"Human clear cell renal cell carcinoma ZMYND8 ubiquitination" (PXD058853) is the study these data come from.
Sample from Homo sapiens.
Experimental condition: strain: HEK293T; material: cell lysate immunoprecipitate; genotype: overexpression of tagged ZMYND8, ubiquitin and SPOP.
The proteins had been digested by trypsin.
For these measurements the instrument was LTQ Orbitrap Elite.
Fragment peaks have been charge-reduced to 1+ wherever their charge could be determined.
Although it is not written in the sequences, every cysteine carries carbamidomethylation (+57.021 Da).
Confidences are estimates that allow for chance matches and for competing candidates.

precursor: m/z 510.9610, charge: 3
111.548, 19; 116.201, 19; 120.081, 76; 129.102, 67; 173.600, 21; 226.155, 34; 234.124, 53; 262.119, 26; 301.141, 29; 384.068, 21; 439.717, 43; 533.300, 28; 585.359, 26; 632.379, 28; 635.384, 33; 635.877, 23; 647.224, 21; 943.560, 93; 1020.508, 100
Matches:
  NFTPKPITVSWLK, probability 90%
Mods: none | Chemical formula: C74H115N17O18 | Monoisotopic mass: 1529.8606 Da | Precursor mass error: +0.4 ppm | Explained intensity: 58% | Cleavages seen: 4 of 12
Fragment annotation: imm. F (120.081) | y1-H2O (129.102) | int. PK (226.155) | a2 (234.124) | b2 (262.119) | y4 (533.300) | y5 (632.379) | y11^2 (635.384) | y8 (943.560)